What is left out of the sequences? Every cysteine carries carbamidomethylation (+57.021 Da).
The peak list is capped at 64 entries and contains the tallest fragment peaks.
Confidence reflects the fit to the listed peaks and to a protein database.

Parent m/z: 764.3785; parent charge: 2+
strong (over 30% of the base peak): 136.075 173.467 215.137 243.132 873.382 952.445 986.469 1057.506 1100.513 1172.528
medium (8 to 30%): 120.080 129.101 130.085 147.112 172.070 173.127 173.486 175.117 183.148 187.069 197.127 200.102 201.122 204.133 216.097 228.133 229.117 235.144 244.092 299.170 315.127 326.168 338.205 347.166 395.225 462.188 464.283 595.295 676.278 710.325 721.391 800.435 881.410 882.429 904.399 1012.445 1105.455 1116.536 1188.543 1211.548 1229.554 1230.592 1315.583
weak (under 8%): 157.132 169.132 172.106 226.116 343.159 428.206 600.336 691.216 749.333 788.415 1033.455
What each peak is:
120.080	imm(F)
129.101	y1-H2O
130.085	y1-NH3
136.075	imm(Y)
147.112	y1
204.133	y2
215.137	a2
243.132	b2
338.205	b3-H2O
395.225	b4-H2O
464.283	y4
721.391	y6
881.410	y7
952.445	y8
1172.528	y10
1211.548	b10
ID: ELLGYACEQFLGK
ID confidence: secure, 99%
PTMs: only the fixed ones; Neutral mass: 1526.742 Da; Residues the ladder does not order: E1-L2, G4-Y5, E8-Q9

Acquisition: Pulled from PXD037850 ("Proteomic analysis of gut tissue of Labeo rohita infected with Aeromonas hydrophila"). This sample is of Labeo rohita origin. SDS lysis, FASP trypsin digestion, C18 tip cleanup; 1 ug peptides on Easy-nLC 1200 with Orbitrap Fusion, 120 min gradient, DDA, label-free quantification. Conditions of this sample: material: intestine tissue; treatment: vehicle (PBS injection); time: 48 hours post infection. Proteins were subjected to digestion with trypsin. Recorded with HCD fragmentation (instrument: Orbitrap Fusion).